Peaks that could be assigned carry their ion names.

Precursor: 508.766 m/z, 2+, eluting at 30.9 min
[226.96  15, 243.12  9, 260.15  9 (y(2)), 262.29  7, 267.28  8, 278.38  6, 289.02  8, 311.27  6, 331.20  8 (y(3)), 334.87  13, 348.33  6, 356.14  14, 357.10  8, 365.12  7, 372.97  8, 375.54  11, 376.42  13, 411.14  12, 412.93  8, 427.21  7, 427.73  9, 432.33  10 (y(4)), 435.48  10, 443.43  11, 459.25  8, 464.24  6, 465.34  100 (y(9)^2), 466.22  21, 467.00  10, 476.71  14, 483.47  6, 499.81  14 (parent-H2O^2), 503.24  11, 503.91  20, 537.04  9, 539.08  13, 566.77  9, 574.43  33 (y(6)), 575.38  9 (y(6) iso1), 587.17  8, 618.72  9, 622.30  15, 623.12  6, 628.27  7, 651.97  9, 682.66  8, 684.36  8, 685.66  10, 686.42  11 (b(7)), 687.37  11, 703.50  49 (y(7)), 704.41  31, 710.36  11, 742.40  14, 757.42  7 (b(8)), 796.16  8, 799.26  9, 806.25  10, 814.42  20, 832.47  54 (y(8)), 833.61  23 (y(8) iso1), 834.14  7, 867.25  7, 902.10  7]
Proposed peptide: SPEEAATALK 0.99
Modifications: none
Elemental formula: C43H73N11O17
Calculated mass: 1015.5186 Da
Explained intensity: 38%
Precursor neutral mass: 1015.517 Da
Order not shown by the fragments: L9-K10

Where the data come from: The specimen is from Arabidopsis thaliana. Sample details: genotype: DCS6 overexpression (YFP tag); treatment: immunoprecipitation bait DCS6 (YFP tag). Peptides were generated by digestion with trypsin. How were the spectra acquired? On Orbitrap Fusion, using HCD. Fragments were measured at unit resolution, so match them within 0.5 m/z.